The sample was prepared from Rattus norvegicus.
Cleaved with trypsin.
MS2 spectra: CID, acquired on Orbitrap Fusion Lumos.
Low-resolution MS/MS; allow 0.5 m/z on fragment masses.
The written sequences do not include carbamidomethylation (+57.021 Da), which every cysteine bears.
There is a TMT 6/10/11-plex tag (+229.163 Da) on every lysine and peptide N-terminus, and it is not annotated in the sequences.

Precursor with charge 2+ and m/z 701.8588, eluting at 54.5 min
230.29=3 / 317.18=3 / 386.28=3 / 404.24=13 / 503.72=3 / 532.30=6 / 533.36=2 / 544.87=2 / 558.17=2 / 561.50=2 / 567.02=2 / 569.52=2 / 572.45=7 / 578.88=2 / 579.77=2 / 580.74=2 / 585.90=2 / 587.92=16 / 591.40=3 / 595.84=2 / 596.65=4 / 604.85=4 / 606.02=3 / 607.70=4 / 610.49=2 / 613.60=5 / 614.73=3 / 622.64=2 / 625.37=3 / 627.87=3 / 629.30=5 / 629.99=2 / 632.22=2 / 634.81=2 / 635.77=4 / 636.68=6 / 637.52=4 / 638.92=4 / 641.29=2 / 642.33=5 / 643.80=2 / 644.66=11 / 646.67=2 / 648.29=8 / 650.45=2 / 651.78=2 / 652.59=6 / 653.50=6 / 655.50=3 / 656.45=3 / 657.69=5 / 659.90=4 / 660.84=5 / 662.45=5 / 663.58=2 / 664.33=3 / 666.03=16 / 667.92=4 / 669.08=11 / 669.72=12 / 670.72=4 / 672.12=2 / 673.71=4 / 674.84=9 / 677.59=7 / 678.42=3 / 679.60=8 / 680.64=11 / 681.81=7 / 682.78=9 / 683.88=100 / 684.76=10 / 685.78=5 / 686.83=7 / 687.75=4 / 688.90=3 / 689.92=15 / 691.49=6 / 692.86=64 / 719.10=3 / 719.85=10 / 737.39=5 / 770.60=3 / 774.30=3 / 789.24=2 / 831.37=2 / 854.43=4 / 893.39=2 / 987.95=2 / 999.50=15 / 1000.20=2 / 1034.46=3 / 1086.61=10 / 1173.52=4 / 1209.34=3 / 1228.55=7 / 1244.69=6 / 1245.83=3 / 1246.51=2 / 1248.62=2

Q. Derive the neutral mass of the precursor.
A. It is 1401.703 Da, since (m/z − 1.00728) × 2 gives that value.

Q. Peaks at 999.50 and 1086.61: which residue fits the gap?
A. Measured gap 87.11 versus residue mass 87.03: a match to serine (S).

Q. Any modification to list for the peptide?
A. No, there is none to report.

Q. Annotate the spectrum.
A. 831.37: y8 | 999.50: y10 | 1086.61: y11 | 317.18: b1 | 404.24: b2 | 572.45: b4 | 629.30: b5 | 854.43: b7 | 1228.55: b11 | 532.30: y5-NH3 | 386.28: b2-H2O | 692.86: precursor-H2O^2 | 533.36: y5-NH3 isotope

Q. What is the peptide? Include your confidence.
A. SSPAGPQGTSER [confident, 99%]